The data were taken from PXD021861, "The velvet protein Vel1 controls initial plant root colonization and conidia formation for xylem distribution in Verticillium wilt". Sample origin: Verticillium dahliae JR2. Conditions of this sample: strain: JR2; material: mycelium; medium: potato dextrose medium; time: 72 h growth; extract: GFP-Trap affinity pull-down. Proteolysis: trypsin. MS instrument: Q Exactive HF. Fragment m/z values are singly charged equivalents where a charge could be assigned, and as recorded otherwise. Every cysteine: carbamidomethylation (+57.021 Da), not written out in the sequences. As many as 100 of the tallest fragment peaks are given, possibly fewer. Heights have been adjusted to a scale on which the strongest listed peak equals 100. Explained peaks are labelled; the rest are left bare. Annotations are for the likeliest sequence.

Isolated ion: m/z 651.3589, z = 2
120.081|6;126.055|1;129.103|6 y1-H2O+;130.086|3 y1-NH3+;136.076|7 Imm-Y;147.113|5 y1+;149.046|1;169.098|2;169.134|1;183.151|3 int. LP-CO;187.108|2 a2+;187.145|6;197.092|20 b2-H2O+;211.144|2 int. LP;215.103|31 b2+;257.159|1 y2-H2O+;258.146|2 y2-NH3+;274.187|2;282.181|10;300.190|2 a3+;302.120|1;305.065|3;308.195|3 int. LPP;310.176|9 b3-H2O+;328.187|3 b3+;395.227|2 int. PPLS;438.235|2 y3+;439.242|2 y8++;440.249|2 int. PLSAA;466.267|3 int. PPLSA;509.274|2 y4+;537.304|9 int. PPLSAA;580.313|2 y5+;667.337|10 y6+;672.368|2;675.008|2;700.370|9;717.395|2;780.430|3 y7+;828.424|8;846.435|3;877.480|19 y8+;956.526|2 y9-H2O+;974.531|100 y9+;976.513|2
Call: (ac)-ATLPPLSAAYQK
Estimated probability: 99%
Monoisotopic mass: 1300.7027 Da; Mass error: +0.4 ppm; Backbone bonds with an ion: 9 of 11; Taxon: Verticillium dahliae; Observed mass: 1300.703 Da